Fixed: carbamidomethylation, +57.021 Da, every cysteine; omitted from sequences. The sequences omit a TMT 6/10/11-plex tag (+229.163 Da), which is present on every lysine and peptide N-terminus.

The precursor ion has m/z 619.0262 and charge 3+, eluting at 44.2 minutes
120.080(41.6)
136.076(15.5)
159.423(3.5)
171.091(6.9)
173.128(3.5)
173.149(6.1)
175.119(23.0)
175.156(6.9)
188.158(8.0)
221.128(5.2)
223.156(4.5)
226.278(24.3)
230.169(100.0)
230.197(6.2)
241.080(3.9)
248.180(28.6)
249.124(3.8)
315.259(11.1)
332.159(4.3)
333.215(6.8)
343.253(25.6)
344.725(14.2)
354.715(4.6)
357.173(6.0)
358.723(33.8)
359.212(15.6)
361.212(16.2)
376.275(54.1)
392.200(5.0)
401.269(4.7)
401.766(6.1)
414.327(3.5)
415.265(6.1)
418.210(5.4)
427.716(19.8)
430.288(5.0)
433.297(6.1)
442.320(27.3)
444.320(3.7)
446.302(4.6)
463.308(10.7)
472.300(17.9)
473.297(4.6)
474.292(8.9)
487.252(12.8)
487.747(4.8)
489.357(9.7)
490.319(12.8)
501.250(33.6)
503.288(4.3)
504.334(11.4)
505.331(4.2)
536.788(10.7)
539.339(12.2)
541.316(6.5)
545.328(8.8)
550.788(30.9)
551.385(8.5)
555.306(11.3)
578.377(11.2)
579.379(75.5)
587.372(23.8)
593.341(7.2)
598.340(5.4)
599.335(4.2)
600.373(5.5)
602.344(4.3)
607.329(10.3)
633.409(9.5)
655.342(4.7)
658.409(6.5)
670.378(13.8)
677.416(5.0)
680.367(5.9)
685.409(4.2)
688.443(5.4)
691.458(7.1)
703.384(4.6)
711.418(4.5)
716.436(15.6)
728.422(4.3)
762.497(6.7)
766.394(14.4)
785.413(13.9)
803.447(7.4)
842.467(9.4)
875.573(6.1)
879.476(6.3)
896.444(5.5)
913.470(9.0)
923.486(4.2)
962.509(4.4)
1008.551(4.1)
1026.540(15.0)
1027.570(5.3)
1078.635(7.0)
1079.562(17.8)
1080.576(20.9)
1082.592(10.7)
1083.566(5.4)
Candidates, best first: {"LVHHILQDMYK": "99%"}
Molecular formula: C80[13C]8H141N19[15N]2O20S
Error: -1.3 ppm
Share of listed intensity explained: 38%
Bond coverage: 10 of 10
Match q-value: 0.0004
Source protein: THUMP domain-containing protein 1 (THUMPD1, Q9NXG2)
Location: 140-150
Peak annotations:
- Imm-Y, 136.08
- intact tag, 230.17
- a1, 315.26
- b1, 343.25
- internal-LQD, 357.17
- b4++, 358.72
- y1, 376.28
- a2, 414.33
- b5++, 415.27
- b2, 442.32
- y2, 539.34
- a3, 551.39
- b3, 579.38
- b8++, 593.34
- y3, 670.38
- a4, 688.44
- b4, 716.44
- y4, 785.41
- y5-NH3, 896.44
- y5, 913.47
- y6, 1026.54

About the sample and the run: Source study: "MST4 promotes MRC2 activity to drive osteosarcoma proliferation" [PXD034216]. The sample was obtained from Homo sapiens. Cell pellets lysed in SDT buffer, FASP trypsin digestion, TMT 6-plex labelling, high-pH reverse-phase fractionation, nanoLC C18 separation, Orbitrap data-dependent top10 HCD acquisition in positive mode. Experimental condition: strain: SaOS-2; material: osteosarcoma cells; tmt mix: MST4 overexpression and empty vector control, three replicates each. Protein cleavage by trypsin. The fragmentation method was HCD, and the measurements were made on Orbitrap Fusion.